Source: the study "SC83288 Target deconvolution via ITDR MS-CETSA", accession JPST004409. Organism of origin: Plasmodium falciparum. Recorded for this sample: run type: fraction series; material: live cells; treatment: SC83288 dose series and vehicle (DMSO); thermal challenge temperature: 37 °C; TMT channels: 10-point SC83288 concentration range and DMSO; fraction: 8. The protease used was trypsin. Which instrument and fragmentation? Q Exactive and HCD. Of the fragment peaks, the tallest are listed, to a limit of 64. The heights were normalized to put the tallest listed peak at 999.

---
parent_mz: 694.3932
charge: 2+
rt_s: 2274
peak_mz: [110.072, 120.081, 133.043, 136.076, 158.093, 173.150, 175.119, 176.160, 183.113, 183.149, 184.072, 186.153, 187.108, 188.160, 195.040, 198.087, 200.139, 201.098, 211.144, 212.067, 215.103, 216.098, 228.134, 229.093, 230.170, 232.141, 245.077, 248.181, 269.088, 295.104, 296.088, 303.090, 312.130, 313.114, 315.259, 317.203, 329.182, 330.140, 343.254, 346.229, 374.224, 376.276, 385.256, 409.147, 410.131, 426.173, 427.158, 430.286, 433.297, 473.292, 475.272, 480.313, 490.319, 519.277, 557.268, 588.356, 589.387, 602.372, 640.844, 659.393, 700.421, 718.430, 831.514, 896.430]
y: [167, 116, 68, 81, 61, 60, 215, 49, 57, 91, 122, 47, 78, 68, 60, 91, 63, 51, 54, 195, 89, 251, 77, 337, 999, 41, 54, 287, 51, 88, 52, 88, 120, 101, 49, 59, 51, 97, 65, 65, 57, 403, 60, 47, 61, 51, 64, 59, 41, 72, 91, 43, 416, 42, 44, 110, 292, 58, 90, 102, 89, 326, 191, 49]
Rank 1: NNTNLLEVNK(tmt) (0.99)
Calculated monoisotopic mass: 1386.7670 Da
Error: +3.5 ppm
Backbone bonds with an ion: 7 of 9
Order taken from the database: N4-L5
Peak identities: 201.098 a2, 212.067 b2-NH3, 229.093 b2, 230.170 intact tag, 312.130 b3-H2O, 313.114 b3-NH3, 329.182 internal TNL, 330.140 b3, 376.276 y1, 426.173 b4-H2O, 427.158 b4-NH3, 473.292 y2-NH3, 490.319 y2, 557.268 b5, 589.387 y3, 700.421 y4-H2O, 718.430 y4, 831.514 y5